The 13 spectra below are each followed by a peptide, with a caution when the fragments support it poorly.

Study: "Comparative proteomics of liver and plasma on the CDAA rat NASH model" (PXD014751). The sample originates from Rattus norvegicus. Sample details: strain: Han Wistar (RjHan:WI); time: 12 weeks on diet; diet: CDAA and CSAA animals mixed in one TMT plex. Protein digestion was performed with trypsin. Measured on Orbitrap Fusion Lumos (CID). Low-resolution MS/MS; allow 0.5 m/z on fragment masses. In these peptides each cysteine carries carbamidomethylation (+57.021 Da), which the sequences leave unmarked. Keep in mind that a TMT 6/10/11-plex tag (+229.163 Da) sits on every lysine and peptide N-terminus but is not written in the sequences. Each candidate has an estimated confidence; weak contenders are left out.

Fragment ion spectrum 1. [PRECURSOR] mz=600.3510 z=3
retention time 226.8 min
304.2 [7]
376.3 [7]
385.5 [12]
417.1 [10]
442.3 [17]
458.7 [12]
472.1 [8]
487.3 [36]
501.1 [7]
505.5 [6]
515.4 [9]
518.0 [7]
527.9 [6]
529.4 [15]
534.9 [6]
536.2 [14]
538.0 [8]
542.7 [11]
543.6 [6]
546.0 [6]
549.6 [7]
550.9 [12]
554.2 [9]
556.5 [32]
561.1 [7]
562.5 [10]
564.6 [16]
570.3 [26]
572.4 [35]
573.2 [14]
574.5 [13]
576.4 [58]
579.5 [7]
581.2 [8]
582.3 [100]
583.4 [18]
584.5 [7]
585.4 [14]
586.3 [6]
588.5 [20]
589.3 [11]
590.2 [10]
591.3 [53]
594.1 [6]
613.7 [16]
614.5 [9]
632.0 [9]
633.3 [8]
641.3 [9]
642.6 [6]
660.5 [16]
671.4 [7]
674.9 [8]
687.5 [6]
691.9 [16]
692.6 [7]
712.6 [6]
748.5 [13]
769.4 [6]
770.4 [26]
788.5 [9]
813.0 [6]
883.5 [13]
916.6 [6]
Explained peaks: y2 (304.2); y3 (417.1); y8++ (458.7); y9++ (515.4); b2 (529.4); b8++ (570.3); a3 (572.4); b3-H2O (582.3); b3-H2O 13C (583.4); y11-H2O++ (591.3); b9++ (613.7); y6 (660.5); b4 (671.4); b11++ (691.9); b12++ (748.5); b5 (770.4); y7 (788.5); b13++ (813.0); b6 (883.5); y8 (916.6)
Candidate sequences:
  LWAAVLQQSGVLER 99%
Bonds covered: 10 of 13; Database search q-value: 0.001; Measured neutral mass: 1798.031 Da

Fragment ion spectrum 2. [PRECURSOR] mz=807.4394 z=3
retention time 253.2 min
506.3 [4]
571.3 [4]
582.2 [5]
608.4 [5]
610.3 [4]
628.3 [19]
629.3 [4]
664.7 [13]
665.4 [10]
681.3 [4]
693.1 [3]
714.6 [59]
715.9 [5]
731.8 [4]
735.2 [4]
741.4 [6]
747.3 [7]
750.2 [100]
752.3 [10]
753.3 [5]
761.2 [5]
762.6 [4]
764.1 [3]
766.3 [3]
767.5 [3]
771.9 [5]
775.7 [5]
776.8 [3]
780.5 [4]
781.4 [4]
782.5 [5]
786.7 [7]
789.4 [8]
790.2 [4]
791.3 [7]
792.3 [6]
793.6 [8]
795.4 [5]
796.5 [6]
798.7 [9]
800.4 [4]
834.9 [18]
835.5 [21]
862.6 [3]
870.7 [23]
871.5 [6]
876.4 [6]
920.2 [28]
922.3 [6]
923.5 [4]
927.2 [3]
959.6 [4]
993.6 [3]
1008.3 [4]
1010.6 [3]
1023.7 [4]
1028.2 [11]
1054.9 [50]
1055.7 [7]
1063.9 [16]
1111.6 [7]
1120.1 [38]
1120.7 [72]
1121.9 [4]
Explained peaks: y5 (582.2); b10++ (664.7); y6 (681.3); b11++ (714.6); b12++ (750.2); y7 (752.3); y7 13C (753.3); b14++ (834.9); b15++ (870.7); b16++ (920.2); y9 (922.3); y9 13C (923.5); y10 (993.6); b18++ (1028.2); b19-H2O++ (1054.9); b19++ (1063.9); b20++ (1120.1)
Candidate sequences:
  LQLQTDSEALVALGAVDTALY 90%
Bonds covered: 9 of 20; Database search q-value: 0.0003; Measured neutral mass: 2419.296 Da

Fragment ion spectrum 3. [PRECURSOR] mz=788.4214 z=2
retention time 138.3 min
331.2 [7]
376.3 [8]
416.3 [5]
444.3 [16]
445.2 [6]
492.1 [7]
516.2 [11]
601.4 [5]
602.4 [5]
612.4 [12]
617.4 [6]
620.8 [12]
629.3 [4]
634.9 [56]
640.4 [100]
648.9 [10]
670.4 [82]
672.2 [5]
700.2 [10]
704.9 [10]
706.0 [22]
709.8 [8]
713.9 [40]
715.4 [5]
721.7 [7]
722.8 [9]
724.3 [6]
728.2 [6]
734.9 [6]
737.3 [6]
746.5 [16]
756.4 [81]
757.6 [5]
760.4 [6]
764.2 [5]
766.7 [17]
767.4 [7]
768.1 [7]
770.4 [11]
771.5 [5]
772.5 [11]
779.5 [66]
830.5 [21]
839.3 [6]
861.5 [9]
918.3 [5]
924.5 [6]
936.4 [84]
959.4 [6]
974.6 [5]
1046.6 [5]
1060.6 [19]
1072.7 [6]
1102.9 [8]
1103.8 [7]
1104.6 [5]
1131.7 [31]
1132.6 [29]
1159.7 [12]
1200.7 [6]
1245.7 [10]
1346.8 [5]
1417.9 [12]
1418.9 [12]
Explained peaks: b1 (331.2); a2 (416.3); b2 (444.3); y4 (445.2); y5 (516.2); a4 (612.4); b10++ (634.9); b4 (640.4); b11++ (670.4); b12++ (713.9); y7-H2O (724.3); precursor-H2O++ (779.5); y8 (839.3); y9-H2O (918.3); y9 (936.4); b8 (1060.6); b9 (1131.7); y11 (1132.6); y12 (1245.7)
Candidate sequences:
  TLPVPPPEAHASM 99%
Bonds covered: 9 of 12; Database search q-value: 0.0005; Measured neutral mass: 1574.828 Da

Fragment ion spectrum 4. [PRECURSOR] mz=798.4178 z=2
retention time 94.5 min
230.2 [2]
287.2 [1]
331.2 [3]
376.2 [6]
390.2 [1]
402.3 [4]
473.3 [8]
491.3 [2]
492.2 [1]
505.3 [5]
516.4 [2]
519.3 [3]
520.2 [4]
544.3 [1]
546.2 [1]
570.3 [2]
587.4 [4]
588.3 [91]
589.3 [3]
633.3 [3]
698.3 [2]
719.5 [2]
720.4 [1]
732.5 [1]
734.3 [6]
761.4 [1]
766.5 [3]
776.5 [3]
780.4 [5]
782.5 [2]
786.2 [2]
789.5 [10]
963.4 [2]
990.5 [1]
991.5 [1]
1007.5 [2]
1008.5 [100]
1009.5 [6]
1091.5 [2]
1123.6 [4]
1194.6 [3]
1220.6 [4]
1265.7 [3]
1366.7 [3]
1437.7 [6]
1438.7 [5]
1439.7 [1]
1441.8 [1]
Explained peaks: b1 (331.2); y1 (376.2); b2 (402.3); b3 (473.3); y2 (505.3); b4-H2O (570.3); b4 (588.3); b4 13C (589.3); y3 (633.3); precursor-H2O++ (789.5); b7 (963.4); y6-H2O (990.5); y6 (1008.5); y6 13C (1009.5); b8 (1091.5); y7 (1123.6); y8 (1194.6); b9 (1220.6); y9 (1265.7)
Candidate sequences:
  TAADPDYQEK 99%
Bonds covered: 7 of 9; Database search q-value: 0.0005; Measured neutral mass: 1594.821 Da

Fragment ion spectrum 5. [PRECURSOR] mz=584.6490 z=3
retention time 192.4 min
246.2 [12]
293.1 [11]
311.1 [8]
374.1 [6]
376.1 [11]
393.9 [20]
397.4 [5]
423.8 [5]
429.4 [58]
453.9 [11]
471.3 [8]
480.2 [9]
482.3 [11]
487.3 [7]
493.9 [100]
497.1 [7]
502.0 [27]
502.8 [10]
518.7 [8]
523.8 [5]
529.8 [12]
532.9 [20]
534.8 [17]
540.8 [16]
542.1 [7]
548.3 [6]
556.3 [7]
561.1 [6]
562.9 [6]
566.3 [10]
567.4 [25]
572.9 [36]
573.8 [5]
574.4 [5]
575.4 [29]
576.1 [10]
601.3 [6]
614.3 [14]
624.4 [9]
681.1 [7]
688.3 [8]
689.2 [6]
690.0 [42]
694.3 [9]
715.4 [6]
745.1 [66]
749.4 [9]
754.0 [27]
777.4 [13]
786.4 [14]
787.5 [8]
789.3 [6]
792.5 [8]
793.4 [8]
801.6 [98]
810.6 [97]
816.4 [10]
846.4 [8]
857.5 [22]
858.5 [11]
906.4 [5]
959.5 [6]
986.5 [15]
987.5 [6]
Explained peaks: y2 (246.2); y3 (374.1); b7++ (482.3); y4 (487.3); b8-H2O++ (523.8); b8++ (532.9); b9-H2O++ (567.4); y5 (601.3); b4 (614.3); b10-H2O++ (624.4); b11-H2O++ (681.1); y6 (688.3); b11++ (690.0); b12-H2O++ (745.1); a5 (749.4); b12++ (754.0); b5 (777.4); y7 (789.3); b13-H2O++ (801.6); b13++ (810.6); y8 (846.4); b6 (906.4)
Candidate sequences:
  IGTIYEGTSNIQLN 90%
Bonds covered: 10 of 13; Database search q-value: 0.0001; Measured neutral mass: 1750.925 Da

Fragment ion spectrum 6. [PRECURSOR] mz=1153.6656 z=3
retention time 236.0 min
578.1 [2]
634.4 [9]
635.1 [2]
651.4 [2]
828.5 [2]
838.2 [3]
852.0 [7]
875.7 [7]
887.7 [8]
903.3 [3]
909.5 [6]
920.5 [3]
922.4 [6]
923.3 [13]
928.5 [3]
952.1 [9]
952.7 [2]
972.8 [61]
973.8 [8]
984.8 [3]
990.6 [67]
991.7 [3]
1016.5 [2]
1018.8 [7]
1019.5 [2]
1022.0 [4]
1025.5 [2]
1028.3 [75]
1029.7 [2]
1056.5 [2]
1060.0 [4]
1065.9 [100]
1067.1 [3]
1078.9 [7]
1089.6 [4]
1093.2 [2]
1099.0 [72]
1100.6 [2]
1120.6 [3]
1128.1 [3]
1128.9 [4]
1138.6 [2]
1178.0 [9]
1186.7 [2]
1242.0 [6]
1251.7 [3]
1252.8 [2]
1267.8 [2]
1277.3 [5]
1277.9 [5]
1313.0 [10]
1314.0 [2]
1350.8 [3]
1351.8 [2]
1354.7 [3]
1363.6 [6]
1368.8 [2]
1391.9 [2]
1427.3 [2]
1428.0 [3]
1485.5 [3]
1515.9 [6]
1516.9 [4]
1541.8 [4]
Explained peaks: b7++ (634.4); b12++ (887.7); b13++ (923.3); b24+++ (952.1); b14++ (972.8); b25+++ (990.6); b26+++ (1028.3); b27+++ (1065.9); b16++ (1078.9); b28+++ (1099.0); b17++ (1128.1); b18++ (1178.0); y12-H2O (1186.7); b19++ (1242.0); b7 (1267.8); b20++ (1277.3); b21++ (1313.0); y15 (1515.9); y15 13C (1516.9)
Candidate sequences:
  YLPGHKLPPNVVAVPDVVQAATGADILVF 99%
Bonds covered: 15 of 28; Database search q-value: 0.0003; Measured neutral mass: 3457.975 Da

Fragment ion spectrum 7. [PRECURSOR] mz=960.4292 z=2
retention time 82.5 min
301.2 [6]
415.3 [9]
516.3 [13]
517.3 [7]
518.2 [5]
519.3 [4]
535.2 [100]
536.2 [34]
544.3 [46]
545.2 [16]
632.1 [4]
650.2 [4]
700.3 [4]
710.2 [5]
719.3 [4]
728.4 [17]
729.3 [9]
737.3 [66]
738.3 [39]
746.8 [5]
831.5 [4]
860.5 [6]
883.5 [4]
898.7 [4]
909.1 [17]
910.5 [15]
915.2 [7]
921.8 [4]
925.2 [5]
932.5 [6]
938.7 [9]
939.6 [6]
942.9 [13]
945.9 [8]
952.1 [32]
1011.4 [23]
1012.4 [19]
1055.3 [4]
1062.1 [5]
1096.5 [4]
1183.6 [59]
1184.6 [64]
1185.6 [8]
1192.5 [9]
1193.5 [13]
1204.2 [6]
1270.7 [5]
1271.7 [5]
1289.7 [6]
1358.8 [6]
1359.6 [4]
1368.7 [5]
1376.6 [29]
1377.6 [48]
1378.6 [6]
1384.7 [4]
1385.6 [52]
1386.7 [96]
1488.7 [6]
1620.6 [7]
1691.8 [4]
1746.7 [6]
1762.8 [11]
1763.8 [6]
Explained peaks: b1 (301.2); b2 (415.3); a3 (516.3); y4 (535.2); y4 13C (536.2); b3 (544.3); b3 13C (545.2); y5 (650.2); a5 (700.3); b5-H2O (710.2); y6-H2O (719.3); b5 (728.4); b5 13C (729.3); y6 (737.3); y6 13C (738.3); b8 (1011.4); b10 (1183.6); y11 (1192.5); b11 (1270.7); b11 13C (1271.7); b12-NH3 (1368.7); y13 (1376.6); b12 (1385.6); y14-NH3 (1488.7)
Candidate sequences:
  ANEPSPGEGDSN(+0.98)CVTR 99%
Bonds covered: 8 of 15; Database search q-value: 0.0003; Measured neutral mass: 1918.844 Da

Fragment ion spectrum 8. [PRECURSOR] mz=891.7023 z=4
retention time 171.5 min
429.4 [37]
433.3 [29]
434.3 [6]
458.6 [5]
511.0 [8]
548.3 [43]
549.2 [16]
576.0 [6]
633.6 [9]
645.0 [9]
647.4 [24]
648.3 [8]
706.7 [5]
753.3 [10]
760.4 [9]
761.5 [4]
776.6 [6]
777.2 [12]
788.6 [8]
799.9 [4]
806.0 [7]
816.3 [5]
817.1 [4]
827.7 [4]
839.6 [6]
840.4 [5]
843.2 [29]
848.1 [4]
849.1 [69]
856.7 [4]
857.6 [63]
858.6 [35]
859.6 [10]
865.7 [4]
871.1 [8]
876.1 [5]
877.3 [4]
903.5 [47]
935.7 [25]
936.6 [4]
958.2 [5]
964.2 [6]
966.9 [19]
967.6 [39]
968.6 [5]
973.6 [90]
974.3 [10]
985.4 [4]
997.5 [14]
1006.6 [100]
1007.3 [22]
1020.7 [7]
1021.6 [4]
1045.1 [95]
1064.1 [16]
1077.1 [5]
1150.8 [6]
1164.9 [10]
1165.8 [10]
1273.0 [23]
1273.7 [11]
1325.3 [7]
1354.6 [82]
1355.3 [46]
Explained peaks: y6++ (429.4); y2 (433.3); y2 13C (434.3); y7++ (511.0); y3 (548.3); y3 13C (549.2); b9++ (633.6); b12+++ (645.0); y4 (647.4); y4 13C (648.3); b15+++ (753.3); y5 (760.4); y5 13C (761.5); b11++ (788.6); y6-H2O (839.6); b18+++ (849.1); y6 (857.6); y6 13C (858.6); b19+++ (903.5); b20+++ (935.7); b12++ (966.9); b21+++ (973.6); b13-H2O++ or b22+++ (1006.6); y7 (1020.7); y7 13C (1021.6); b16++ (1164.9); b18++ (1273.0); b19++ (1354.6)
Candidate sequences:
  GTHM(+15.99)EN(+0.98)AYDFYKPNLASEYPLVDGK 75%
  GTHM(+15.99)ENAYDFYKPN(+0.98)LASEYPLVDGK 10%
The doubt is over which residue is modified.
Measured neutral mass: 3562.780 Da

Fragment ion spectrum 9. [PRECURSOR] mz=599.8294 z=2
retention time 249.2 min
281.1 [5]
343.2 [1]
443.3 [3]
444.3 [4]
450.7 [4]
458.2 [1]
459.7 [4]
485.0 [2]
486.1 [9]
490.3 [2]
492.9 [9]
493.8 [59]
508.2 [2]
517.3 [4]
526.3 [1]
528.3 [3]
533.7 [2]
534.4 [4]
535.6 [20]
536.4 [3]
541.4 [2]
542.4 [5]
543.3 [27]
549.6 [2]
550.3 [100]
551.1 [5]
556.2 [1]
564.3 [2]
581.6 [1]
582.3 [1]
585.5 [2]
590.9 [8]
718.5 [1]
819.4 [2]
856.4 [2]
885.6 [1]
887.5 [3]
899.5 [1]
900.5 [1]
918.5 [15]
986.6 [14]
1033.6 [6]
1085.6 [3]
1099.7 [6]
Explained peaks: y2 (281.1); precursor-H2O++ (590.9); b5 (819.4); b6 (918.5); b7 (1033.6)
Candidate sequences:
  FLLDTVDF 85%
  other 15%
Bonds covered: 3 of 7; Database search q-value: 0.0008; Measured neutral mass: 1197.644 Da

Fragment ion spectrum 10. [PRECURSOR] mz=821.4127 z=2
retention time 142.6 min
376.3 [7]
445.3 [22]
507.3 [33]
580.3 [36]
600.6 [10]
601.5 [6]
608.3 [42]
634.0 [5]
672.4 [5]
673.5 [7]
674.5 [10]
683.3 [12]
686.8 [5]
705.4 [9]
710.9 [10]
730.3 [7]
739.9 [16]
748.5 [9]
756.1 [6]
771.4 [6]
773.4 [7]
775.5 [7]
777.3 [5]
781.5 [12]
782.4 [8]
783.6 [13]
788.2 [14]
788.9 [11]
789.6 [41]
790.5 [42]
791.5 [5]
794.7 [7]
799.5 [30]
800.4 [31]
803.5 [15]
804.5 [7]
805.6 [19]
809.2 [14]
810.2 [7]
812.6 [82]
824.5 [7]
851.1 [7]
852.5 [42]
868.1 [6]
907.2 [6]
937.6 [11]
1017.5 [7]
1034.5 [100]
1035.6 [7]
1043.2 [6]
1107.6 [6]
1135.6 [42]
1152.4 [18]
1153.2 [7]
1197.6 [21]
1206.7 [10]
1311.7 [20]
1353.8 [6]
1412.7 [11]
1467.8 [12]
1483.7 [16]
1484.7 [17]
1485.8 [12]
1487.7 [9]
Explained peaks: b2 (445.3); y4 (507.3); a3 (580.3); b3 (608.3); b4 (705.4); y7-NH3 (773.4); y7 (790.5); y7 13C (791.5); precursor-H2O++ (812.6); a5 (824.5); b5 (852.5); y8 (937.6); y9-NH3 (1017.5); y9 (1034.5); y9 13C (1035.6); a8 (1107.6); b8 (1135.6); y10 (1197.6); b9 (1206.7); y11 (1311.7); b10 (1353.8); b11 (1467.8)
Candidate sequences:
  TNYPFPGEAFNR 99%
Bonds covered: 9 of 11; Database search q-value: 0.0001; Measured neutral mass: 1640.811 Da

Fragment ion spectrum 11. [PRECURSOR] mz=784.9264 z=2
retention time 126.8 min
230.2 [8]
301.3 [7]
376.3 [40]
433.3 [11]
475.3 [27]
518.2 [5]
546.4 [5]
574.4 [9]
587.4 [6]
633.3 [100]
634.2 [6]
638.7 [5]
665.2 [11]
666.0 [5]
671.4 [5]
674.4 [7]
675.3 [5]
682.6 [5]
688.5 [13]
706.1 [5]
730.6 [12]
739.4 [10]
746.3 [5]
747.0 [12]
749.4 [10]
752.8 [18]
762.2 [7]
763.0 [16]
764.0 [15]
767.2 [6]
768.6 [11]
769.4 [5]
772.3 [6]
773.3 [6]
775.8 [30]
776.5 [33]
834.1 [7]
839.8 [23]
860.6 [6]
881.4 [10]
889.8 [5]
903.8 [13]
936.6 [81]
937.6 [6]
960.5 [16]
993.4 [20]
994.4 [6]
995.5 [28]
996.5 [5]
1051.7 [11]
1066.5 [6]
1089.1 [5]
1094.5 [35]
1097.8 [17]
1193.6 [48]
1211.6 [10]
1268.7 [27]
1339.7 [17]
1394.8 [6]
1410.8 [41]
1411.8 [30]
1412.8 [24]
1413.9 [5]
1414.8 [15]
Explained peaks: b1 (301.3); y1 (376.3); y2 (475.3); b3 (518.2); y3 (574.4); b4 (633.3); b4 13C (634.2); y4-NH3 (671.4); y4 (688.5); precursor-H2O++ (775.8); b6 (881.4); y6 (936.6); y6 13C (937.6); b7 (995.5); b7 13C (996.5); y7 (1051.7); a8 (1066.5); b8 (1094.5); b9 (1193.6); y8 (1211.6); y9 (1268.7)
Candidate sequences:
  AGCDFTNVVK 99%
Bonds covered: 8 of 9; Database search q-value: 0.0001; Measured neutral mass: 1567.838 Da

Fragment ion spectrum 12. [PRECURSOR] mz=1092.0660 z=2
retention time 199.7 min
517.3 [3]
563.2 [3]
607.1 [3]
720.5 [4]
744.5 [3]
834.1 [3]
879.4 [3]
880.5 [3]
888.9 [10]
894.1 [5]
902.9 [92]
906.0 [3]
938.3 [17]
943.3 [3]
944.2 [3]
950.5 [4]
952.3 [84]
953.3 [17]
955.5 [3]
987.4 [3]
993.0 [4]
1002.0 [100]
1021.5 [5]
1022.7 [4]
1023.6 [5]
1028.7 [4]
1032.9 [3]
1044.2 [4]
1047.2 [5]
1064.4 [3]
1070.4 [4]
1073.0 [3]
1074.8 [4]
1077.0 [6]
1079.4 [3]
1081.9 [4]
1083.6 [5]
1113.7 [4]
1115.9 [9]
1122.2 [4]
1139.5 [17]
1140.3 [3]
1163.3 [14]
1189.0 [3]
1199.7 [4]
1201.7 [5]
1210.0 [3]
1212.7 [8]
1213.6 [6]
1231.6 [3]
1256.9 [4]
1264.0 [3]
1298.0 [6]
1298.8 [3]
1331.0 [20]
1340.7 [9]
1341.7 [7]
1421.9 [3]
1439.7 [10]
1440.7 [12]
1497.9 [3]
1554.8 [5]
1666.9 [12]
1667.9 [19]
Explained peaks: y4 (517.3); y7 (744.5); b15++ (902.9); b7 or b16++ (952.3); b17++ (1002.0); b9 (1212.7); b9 13C (1213.6); y11 (1231.6); b10 (1340.7); b10 13C (1341.7); b11-H2O (1421.9); b11 (1439.7); b14 (1666.9)
Candidate sequences:
  YGQSTGEFLQVGGIHVVY 55%
  other 45%
Measured neutral mass: 2182.117 Da

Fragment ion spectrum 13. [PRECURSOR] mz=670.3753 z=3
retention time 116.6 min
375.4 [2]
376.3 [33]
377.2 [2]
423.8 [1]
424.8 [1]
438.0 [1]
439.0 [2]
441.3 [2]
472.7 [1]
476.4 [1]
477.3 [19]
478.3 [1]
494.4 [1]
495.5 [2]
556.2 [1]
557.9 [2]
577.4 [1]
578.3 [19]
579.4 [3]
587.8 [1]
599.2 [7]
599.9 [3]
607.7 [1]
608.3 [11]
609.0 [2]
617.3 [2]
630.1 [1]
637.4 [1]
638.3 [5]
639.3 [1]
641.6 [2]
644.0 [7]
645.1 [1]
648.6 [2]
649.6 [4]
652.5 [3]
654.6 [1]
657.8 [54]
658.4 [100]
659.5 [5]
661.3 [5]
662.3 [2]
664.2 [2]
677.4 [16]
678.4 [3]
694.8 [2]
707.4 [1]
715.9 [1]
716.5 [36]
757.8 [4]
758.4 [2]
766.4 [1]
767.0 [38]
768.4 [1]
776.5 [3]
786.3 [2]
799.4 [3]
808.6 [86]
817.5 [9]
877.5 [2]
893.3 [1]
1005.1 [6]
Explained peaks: y1 (376.3); y1 13C (377.2); y2 (477.3); y2 13C (478.3); y3 (578.3); y3 13C (579.4); b9-H2O++ (608.3); b9++ (617.3); b10-H2O++ (657.8); y4 (677.4); y4 13C (678.4); b11++ (716.5); b12++ (767.0); y5 (776.5); b13-H2O++ (808.6); b13++ (817.5)
Candidate sequences:
  SQQIEESTTVVTTK 90%
Bonds covered: 5 of 13; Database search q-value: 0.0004; Measured neutral mass: 2008.104 Da